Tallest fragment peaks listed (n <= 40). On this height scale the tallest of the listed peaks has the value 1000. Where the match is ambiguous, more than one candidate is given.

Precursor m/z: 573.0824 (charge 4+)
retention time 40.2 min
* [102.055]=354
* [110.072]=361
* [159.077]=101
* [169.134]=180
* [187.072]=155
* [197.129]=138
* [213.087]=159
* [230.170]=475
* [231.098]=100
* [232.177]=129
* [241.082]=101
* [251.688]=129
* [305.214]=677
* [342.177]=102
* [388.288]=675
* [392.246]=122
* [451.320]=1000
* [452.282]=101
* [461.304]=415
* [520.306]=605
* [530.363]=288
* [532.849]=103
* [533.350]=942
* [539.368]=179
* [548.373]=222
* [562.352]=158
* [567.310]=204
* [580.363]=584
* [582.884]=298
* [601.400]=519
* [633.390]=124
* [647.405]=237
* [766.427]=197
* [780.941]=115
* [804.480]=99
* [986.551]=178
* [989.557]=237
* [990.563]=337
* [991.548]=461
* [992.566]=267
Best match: (+304.21)-SQIK(+304.21)VETEGEEK(+304.21)
ID confidence: almost certain
Next best: none close
Theoretical neutral mass: 2288.3045 Da; Share of listed intensity explained: 45%; Bond coverage: 9 of 11
Peak identities:
102.055	immonium E
305.214	intact tag
392.246	b1
451.320	y1
520.306	b2
533.350	b4^2
562.352	y2-H2O
580.363	y2
582.884	b5^2
633.390	b3
647.405	b6^2
766.427	y4

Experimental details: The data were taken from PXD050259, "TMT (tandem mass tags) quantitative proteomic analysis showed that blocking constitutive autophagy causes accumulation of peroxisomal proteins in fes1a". Material from Arabidopsis thaliana was analysed. The sample: material: seedlings; medium: MS solid medium. The peptides result from digestion with trypsin. Spectra from Q Exactive HF, fragmentation method HCD.